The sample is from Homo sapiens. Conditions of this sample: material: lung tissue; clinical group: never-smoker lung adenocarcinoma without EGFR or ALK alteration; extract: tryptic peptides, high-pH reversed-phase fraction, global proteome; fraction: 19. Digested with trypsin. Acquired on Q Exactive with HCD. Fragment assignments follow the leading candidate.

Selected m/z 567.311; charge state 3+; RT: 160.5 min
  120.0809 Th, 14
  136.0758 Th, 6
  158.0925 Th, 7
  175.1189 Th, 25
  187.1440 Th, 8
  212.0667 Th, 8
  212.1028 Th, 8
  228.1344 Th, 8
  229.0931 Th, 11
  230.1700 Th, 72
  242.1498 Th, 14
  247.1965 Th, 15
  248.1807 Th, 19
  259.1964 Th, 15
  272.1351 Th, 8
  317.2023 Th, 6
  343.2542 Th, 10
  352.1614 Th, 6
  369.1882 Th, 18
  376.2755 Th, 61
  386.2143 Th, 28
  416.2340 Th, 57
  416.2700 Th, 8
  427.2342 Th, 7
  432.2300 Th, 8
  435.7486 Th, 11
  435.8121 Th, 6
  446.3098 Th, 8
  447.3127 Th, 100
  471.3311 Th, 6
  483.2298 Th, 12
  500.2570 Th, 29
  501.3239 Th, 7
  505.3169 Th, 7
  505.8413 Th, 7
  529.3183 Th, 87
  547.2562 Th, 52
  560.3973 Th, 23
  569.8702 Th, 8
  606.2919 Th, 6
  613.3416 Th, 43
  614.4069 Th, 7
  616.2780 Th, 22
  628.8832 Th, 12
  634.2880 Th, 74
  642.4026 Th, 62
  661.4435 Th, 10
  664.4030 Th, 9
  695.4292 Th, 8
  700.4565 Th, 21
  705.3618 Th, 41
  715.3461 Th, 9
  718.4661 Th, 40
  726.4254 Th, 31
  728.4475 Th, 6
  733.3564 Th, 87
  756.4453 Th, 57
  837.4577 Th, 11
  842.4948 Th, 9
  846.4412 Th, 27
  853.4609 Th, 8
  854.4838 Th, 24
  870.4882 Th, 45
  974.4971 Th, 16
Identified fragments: {"175.1189": "y(1)", "386.2143": "y(3)", "500.2570": "y(4)", "613.3416": "y(5)", "726.4254": "y(6)", "854.4838": "y(7)", "317.2023": "b(1)", "432.2300": "b(2)", "547.2562": "b(3)", "634.2880": "b(4)", "733.3564": "b(5)", "846.4412": "b(6)", "974.4971": "b(7)", "158.0925": "y(1)-17", "272.1351": "y(2)-17", "369.1882": "y(3)-17", "483.2298": "y(4)-17", "837.4577": "y(7)-17", "616.2780": "b(4)-18", "715.3461": "b(5)-18", "606.2919": "a(4)", "705.3618": "a(5)", "230.1700": "whole tag"}
Candidate: [TMT6plex]-SDDSVIQLLNPNR - 99%
Modified residues: a TMT 6/10/11-plex tag on the N-terminus | Elemental formula: C69[13C]4H123N20[15N]O25 | Theoretical neutral mass: 1698.9104 Da | Species: Homo sapiens | Neutral mass: 1698.911 Da | Order not fixed by the main ion series: P11-N12
Probable co-eluting peptide: [TMT6plex]-ADLINNLGTIAK[TMT6plex], 3+, precursor 567.68. Ions: y(1) 376.2755, b(2) 416.2340, y(2) 447.3127, b(3) 529.3183, y(3) 560.3973, b(4) 642.4026, y(4) 661.4435, y(5) 718.4661, b(5) 756.4453, b(6) 870.4882